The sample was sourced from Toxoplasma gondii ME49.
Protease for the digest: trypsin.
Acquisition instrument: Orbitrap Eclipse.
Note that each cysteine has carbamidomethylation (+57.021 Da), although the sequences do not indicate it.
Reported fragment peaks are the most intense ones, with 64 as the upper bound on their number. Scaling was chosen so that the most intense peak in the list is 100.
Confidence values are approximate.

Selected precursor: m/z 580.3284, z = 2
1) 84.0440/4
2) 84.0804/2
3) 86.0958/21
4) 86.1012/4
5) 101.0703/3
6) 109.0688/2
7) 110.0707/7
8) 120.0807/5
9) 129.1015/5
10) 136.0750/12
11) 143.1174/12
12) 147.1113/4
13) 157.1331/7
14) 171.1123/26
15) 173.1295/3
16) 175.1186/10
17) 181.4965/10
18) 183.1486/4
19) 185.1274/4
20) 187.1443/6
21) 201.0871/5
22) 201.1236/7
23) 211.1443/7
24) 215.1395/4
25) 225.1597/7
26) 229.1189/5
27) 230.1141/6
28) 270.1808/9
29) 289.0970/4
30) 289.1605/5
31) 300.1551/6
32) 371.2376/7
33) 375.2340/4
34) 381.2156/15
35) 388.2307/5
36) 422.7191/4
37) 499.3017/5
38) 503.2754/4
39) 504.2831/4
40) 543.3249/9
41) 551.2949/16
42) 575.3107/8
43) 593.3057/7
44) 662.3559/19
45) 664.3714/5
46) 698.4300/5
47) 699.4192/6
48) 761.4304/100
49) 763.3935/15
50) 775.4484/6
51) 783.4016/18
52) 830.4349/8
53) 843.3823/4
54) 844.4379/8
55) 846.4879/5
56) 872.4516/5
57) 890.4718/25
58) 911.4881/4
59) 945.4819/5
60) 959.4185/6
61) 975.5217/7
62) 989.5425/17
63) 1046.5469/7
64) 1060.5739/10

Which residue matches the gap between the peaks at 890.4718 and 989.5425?
The gap is 99.0707, which matches valine (V), residue mass 99.0684.

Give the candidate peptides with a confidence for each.
1) VAVEPLYVGGR: secure, 99%

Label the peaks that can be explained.
761.4304 -> y7 | 171.1123 -> b2 | 890.4718 -> y8 | 86.0958 -> L/I immonium | 989.5425 -> y9 | 551.2949 -> y5 | 381.2156 -> y7 2+ | 136.0750 -> Y immonium | 143.1174 -> a2 | 175.1186 -> y1 | 1060.5739 -> y10 | 270.1808 -> b3 | 201.1236 -> int(VE-CO) | 211.1443 -> int(PL) | 300.1551 -> int(AVE) | 664.3714 -> y6 | 229.1189 -> int(VE) | 388.2307 -> y4 | 289.1605 -> y3 | 872.4516 -> y8-H2O | 183.1486 -> int(PL-CO) | 84.0440 -> E-H2O immonium
Probably mixed in: VLHGADPATLTSAELSR, charge 3, m/z 579.98; its peaks: 375.2340 -> y3 | 575.3107 -> y5 | 593.3057 -> b6 | 763.3935 -> y7 | 975.5217 -> b10